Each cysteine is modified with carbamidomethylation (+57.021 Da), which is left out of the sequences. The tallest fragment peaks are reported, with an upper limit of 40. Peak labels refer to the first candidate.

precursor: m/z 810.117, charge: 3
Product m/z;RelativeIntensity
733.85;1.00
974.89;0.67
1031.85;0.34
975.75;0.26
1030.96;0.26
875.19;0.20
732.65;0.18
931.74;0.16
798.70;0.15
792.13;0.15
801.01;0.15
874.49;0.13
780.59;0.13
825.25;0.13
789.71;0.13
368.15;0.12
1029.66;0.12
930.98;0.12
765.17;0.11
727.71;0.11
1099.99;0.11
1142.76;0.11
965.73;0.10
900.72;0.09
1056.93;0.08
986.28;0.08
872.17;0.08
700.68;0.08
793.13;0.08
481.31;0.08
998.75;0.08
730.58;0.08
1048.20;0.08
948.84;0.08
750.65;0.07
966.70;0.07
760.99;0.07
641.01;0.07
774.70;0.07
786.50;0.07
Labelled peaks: 368.15 = b3, 481.31 = b4, 700.68 = b13++, 730.58 = y7, 732.65 = y14++, 733.85 = y21+++, 765.17 = b14++, 780.59 = b7, 789.71 = y15++, 825.25 = y16++, 874.49 = y17++, 900.72 = y9, 930.98 = y18++, 965.73 = b9 or y19-H2O++, 974.89 = y19++, 1029.66 = y10, 1056.93 = b20++, 1099.99 = y21++, 1142.76 = y11
Ranked matches:
  MVHLSLVANPSHLEAVNTVVLGK, almost certain
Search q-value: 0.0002
Species: Chlamydomonas reinhardtii
Observed mass: 2427.329 Da

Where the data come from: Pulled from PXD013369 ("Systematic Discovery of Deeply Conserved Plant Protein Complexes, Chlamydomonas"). The sample was taken from Chlamydomonas reinhardtii. Experimental condition: run type: fraction series; strain: UTEX 2337 (cell wall-less); material: whole cells; extract: nuclear extract (CelLytic PN kit); method: size exclusion fractionation (BioSep-SEC-s4000), Orbitrap Fusion; fraction: 27. The protease used was trypsin. MS2 resolution: low (0.5 m/z tolerance).